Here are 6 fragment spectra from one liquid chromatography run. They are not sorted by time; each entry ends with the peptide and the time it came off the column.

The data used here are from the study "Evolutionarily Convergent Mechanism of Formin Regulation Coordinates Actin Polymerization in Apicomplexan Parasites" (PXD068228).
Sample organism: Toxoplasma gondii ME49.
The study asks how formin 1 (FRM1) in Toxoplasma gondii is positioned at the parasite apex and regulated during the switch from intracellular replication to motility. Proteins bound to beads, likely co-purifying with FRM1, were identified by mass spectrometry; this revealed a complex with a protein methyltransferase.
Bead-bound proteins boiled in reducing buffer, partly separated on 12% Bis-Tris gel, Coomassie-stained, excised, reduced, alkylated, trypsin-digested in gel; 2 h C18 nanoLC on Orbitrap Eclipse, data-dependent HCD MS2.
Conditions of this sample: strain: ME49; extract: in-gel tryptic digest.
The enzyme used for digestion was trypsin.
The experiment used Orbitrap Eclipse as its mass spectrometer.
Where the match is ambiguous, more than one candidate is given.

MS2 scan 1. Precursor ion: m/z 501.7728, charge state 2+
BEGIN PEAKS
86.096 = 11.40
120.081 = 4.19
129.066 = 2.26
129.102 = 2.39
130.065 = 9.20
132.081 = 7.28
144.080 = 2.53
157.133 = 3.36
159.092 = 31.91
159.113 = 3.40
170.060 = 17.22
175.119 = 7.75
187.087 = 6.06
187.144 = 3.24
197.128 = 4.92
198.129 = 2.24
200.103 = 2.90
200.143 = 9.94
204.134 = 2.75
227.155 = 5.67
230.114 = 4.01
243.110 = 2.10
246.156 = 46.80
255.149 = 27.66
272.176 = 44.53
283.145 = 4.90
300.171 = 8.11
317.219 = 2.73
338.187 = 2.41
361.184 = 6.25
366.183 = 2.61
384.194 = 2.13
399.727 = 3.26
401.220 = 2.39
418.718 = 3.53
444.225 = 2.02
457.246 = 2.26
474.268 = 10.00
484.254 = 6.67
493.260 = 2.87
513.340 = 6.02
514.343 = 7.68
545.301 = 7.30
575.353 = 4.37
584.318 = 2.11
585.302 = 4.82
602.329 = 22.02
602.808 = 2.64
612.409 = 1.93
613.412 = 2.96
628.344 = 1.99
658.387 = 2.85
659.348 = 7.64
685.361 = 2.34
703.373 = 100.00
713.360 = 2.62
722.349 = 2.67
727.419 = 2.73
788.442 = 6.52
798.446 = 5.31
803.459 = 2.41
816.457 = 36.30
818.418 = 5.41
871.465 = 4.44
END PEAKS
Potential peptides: {"WLTQLDAR": "99%"}
Identified fragments: 703.37 is y_6, 246.16 is y_2, 272.18 is a_2, 816.46 is y_7, 159.09 is immonium W, 602.33 is y_5, 86.10 is immonium L/I, 474.27 is y_4, 300.17 is b_2, 175.12 is y_1, 361.18 is y_3, 798.45 is y_7-H2O, 585.30 is y_5-NH3, 230.11 is internal TQ, 399.73 is y_7-H2O^2, 493.26 is prec-NH3^2, 401.22 is b_3, 685.36 is y_6-H2O, 457.25 is y_4-NH3, 584.32 is y_5-H2O
tR = 55.2 min

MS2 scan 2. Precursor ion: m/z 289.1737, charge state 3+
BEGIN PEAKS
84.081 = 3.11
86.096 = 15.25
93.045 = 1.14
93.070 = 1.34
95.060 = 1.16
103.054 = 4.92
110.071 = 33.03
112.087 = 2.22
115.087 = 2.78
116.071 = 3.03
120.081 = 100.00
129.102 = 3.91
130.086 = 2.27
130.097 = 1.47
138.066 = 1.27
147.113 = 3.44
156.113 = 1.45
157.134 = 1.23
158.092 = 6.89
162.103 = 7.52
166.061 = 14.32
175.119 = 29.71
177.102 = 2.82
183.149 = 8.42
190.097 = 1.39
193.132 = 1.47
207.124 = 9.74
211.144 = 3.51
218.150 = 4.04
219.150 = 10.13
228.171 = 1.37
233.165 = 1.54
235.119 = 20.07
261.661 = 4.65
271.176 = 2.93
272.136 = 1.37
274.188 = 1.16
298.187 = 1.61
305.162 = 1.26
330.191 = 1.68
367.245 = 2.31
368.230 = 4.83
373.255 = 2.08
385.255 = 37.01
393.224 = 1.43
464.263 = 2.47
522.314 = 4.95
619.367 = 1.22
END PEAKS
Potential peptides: {"FVPHPIR": "99%"}
Identified fragments: 120.08 is immonium F, 385.26 is y_3, 110.07 is immonium H, 175.12 is y_1, 235.12 is internal PH, 86.10 is immonium L/I, 219.15 is a_2, 207.12 is internal PH-CO, 183.15 is internal PI-CO, 158.09 is y_1-NH3, 522.31 is y_4, 368.23 is y_3-NH3, 261.66 is y_4^2, 211.14 is internal PI, 271.18 is y_2-NH3, 367.25 is y_3-H2O, 112.09 is immonium R-NH3, 193.13 is y_3^2, 619.37 is y_5
tR = 19.1 min

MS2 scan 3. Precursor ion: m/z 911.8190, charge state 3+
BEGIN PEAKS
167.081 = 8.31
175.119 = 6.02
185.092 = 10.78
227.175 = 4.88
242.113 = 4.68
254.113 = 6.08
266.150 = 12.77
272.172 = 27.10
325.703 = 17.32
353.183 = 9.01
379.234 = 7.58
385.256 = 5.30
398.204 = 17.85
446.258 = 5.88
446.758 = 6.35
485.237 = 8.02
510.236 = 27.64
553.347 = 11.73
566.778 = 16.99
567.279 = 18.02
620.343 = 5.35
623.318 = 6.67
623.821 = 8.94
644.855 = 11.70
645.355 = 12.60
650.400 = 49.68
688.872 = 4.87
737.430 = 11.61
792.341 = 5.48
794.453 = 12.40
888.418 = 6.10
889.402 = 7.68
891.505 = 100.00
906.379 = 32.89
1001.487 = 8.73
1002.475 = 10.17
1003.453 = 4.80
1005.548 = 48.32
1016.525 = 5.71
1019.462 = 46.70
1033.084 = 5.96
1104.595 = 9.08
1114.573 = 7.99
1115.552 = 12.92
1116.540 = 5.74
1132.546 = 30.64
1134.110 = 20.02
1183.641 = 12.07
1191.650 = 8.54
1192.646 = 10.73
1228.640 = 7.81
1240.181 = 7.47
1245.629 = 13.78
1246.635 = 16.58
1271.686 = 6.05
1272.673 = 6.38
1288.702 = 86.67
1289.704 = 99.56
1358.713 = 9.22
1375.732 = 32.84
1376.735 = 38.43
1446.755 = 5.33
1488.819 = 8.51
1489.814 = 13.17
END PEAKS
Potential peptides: {"MPFASSGGGNLLLLSPSVNPGSPPAIPR": "99%"}
Identified fragments: 891.51 is y_9, 1289.70 is y_13 iso1, 1288.70 is y_13, 650.40 is y_6, 1005.55 is y_10, 1019.46 is b_11, 1376.74 is y_14 iso1, 906.38 is b_10, 1375.73 is y_14, 1132.55 is b_12, 272.17 is y_2, 398.20 is internal PSVN, 325.70 is y_6^2, 1246.64 is b_13 iso1, 1245.63 is b_13, 1489.81 is y_15 iso1, 266.15 is internal PPA, 645.36 is y_13^2 iso1, 794.45 is y_8, 553.35 is y_5, 644.86 is y_13^2, 737.43 is y_7, 185.09 is internal SP, 1192.65 is y_12 iso1, 1358.71 is b_14, 353.18 is internal SPPA, 1191.65 is y_12, 1488.82 is y_15, 167.08 is internal SP-H2O, 379.23 is internal PPAI, 446.76 is y_9^2 iso1, 1271.69 is y_13-NH3, 175.12 is y_1, 446.26 is y_9^2, 792.34 is b_9, 385.26 is y_3, 227.18 is internal LL, 242.11 is internal PGS
tR = 103.4 min

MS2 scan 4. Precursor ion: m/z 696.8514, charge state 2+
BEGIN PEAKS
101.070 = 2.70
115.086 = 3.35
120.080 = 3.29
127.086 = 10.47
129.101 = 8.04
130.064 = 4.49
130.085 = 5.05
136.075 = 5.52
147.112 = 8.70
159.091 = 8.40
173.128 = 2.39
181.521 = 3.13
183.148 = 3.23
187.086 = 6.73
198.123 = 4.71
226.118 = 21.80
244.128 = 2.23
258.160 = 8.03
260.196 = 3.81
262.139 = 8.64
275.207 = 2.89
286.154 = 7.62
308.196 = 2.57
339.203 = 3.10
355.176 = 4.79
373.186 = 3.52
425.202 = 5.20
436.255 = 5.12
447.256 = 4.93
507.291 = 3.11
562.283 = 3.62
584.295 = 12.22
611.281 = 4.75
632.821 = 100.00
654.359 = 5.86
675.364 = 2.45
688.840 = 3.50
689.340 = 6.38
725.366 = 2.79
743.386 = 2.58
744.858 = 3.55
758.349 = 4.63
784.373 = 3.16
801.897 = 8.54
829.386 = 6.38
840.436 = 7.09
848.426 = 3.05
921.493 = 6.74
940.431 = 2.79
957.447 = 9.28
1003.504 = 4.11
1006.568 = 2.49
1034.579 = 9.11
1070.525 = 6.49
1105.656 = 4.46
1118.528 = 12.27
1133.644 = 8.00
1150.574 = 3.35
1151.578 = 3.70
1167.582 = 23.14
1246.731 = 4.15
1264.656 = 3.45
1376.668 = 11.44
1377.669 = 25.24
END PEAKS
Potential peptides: {"GAPPLQAFWYDK": "99%"}
Identified fragments: 632.82 is y_10^2, 1167.58 is y_9, 226.12 is b_3, 584.30 is y_9^2, 957.45 is y_7, 147.11 is y_1, 262.14 is y_2, 159.09 is immonium W, 129.10 is y_1-H2O, 1070.53 is y_8, 829.39 is y_6, 654.36 is internal PPLQAF, 136.08 is immonium Y, 425.20 is y_3, 436.26 is b_5, 130.09 is y_1-NH3, 611.28 is y_4, 198.12 is a_3, 758.35 is y_5, 120.08 is immonium F, 507.29 is internal PPLQA, 339.20 is internal PLQ, 101.07 is a_2, 743.39 is internal PLQAFW, 308.20 is internal PPL, 244.13 is y_2-H2O
tR = 82.6 min

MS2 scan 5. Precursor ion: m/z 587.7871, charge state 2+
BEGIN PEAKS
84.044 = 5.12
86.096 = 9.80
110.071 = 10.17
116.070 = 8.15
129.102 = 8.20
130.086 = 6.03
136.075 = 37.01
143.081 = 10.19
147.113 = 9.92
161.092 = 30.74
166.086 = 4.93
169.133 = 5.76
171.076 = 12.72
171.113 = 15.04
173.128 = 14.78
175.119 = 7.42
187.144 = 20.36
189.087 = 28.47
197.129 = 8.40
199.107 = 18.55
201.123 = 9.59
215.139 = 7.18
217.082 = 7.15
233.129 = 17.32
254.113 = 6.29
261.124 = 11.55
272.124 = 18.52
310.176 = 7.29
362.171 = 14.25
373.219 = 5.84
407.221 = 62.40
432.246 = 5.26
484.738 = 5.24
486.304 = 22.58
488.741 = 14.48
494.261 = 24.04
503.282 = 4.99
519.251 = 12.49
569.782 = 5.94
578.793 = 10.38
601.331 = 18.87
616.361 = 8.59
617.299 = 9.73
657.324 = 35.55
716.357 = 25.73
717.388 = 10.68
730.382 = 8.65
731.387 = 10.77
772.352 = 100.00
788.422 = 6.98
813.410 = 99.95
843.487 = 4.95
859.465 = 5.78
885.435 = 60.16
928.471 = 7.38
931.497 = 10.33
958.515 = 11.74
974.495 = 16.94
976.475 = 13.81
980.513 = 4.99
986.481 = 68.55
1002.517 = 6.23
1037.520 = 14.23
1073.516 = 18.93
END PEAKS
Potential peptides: {"TSTLDYSPYK": "99%"}
Identified fragments: 772.35 is y_6, 986.48 is y_8, 885.44 is y_7, 136.08 is immonium Y, 657.32 is y_5, 161.09 is a_2, 189.09 is b_2, 494.26 is y_4, 187.14 is internal TL-CO, 1073.52 is y_9, 272.12 is b_3-H2O, 233.13 is internal PY-CO, 171.08 is b_2-H2O, 261.12 is internal PY, 147.11 is y_1, 86.10 is immonium L/I, 197.13 is internal TL-H2O, 129.10 is y_1-H2O, 310.18 is y_2, 215.14 is internal TL, 130.09 is y_1-NH3, 484.74 is y_8-H2O^2
Probably mixed in: SLDAATQELAR, 2+, precursor 587.81. Ions: 175.12 is y_1, 201.12 is b_2, 717.39 is y_6, 788.42 is y_7, 859.47 is y_8, 974.50 is y_9
tR = 41.3 min

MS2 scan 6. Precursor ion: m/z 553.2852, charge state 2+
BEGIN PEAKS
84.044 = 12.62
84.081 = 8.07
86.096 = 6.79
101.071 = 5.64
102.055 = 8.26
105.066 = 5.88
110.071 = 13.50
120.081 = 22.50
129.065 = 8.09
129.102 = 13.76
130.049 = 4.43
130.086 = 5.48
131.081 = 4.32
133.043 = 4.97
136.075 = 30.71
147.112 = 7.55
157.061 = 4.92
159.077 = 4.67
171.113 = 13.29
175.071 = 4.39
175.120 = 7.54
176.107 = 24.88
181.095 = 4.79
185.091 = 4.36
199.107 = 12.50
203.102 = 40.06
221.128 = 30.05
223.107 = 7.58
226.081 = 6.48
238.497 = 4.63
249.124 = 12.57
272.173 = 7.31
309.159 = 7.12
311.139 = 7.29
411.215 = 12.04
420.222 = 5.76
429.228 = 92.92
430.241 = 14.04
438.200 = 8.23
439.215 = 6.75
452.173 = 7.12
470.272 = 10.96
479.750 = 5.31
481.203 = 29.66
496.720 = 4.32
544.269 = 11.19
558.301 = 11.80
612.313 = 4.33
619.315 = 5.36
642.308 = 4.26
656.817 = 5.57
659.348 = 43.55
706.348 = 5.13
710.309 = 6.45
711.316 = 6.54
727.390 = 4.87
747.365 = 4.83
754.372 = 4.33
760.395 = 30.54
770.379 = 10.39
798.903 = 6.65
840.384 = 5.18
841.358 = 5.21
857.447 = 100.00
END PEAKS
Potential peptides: {"FTPTTQSAPR": "99%"}
Identified fragments: 857.45 is y_8, 429.23 is y_8^2, 659.35 is y_6, 203.10 is internal TT, 760.40 is y_7, 221.13 is a_2, 120.08 is immonium F, 430.24 is y_4, 171.11 is internal TP-CO, 84.04 is immonium Q-NH3, 249.12 is b_2, 199.11 is internal TP, 558.30 is y_5, 175.12 is y_1, 272.17 is y_2, 420.22 is y_8-H2O^2, 101.07 is immonium Q, 479.75 is y_9^2, 159.08 is internal SA, 185.09 is internal TT-H2O, 131.08 is internal SA-CO
tR = 18.7 min